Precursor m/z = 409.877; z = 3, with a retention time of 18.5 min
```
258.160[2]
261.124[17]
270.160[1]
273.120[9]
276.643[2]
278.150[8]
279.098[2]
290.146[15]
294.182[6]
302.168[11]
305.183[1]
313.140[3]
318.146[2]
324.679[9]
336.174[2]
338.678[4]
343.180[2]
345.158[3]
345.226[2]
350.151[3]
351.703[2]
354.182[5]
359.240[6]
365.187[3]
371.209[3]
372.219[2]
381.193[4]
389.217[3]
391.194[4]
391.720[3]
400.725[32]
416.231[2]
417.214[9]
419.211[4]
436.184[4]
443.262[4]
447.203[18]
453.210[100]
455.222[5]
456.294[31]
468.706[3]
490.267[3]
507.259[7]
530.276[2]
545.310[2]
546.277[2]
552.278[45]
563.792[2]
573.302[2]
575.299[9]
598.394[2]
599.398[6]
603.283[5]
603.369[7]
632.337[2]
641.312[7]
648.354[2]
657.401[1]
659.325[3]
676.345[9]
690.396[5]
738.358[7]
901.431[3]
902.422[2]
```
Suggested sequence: TKPYWVYDR
Certainty: 99%
Alternatives: -
PTMs: none
Calculated mass: 1226.6084 Da
Share of listed intensity explained: 53%
Bonds covered: 5 of 8
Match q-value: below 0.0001
Protein: NADH-quinone oxidoreductase subunit D (nuoD, Q1D8S7)
Taxon: Myxococcus xanthus
Measured neutral mass: 1226.609 Da
Order not fixed by the main ion series: K2-Y4, D8-R9
Assigned peaks: int PY at 261.124, y2-NH3 at 273.120, y4²⁺ at 276.643, int YD at 279.098, y2 at 290.146, b5²⁺ at 338.678, int YW at 350.151, int KPY at 389.217, y3-NH3 at 436.184, int PYW at 447.203, y3 at 453.210, b4 at 490.267, y4 at 552.278, y8²⁺ at 563.792, int KPYW at 575.299, a5 at 648.354, b5-NH3 at 659.325, b5 at 676.345, y5 at 738.358

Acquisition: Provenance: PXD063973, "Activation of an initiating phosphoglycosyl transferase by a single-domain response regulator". The analysed material came from Myxococcus xanthus DK 1622. The sample: strain: DK1622 background; material: cells. Proteins were subjected to digestion with trypsin. The spectra come from Orbitrap Exploris 480, and fragmentation was by HCD.